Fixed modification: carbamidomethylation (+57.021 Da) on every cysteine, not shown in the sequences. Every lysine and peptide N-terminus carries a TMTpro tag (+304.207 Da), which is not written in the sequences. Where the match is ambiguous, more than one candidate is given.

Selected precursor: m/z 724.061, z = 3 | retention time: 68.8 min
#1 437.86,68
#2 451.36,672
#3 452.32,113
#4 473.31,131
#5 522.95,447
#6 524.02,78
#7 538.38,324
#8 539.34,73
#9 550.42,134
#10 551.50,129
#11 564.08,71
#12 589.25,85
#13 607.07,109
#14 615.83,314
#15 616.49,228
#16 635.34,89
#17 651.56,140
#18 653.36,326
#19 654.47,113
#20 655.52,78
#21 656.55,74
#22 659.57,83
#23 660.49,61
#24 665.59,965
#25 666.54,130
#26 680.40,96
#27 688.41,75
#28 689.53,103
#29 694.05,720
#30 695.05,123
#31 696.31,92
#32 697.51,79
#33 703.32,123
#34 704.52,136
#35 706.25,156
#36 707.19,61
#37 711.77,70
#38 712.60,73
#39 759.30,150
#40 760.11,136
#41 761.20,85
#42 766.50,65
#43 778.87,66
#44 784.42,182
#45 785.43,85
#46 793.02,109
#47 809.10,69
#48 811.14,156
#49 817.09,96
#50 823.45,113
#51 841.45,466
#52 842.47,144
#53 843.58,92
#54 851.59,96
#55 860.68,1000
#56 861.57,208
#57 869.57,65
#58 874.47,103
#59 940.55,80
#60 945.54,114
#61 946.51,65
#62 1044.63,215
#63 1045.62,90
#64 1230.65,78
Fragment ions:
451.36: y1 +K
538.38: y2 +S
653.36: y3 +D
784.42: y4 +M
841.45: y5 +G
940.55: y6 +V
564.08: y8^2+ +GE
704.52: b4
874.47: b6 +GL
945.54: b7 +A
1044.63: b8 +V
522.95: b8^2+
1230.65: b10 +GE
615.83: b10^2+
665.59: b11^2+ +V
694.05: b12^2+ +G
759.30: b13^2+ +M
817.09: b14^2+ +D
860.68: b15^2+ +S
766.50: y4-H2O
823.45: y5-H2O
607.07: b10-H2O^2+
851.59: b15-H2O^2+
452.32: y1 13C
539.34: y2 13C
654.47: y3 13C
785.43: y4 13C
842.47: y5 13C
946.51: b7 13C
1045.62: b8 13C
Best candidate: DGNLGLAVGEVGMDSK (confidence 99%)
Elemental formula: C80[13C]14H158N20[15N]4O31S
Calculated monoisotopic mass: 2169.1597 Da
Backbone bonds with an ion: 10 of 15
Protein: Protein AHNAK2 (AHNAK2, Q8IVF2)
Species: Homo sapiens
Precursor neutral mass: 2169.161 Da
Residues the ladder does not order: D1-L4, G5-L6, G9-E10

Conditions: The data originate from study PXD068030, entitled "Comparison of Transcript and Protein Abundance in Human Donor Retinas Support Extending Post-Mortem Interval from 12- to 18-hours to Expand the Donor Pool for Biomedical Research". The sample is from Homo sapiens. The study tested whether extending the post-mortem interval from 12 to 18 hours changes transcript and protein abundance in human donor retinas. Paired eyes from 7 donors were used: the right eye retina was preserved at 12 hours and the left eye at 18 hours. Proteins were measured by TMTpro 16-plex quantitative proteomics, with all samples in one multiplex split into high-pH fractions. Sample details: material: retina (macular punch inferior to fovea); mixed in multiplex: post-mortem interval 12 h and 18 h, 7 donors; fraction: high pH fraction 24% acetonitrile. Proteins were subjected to digestion with trypsin. Fragment spectra were generated by CID and measured on Orbitrap Eclipse. Fragments were measured at unit resolution, so match them within 0.5 m/z.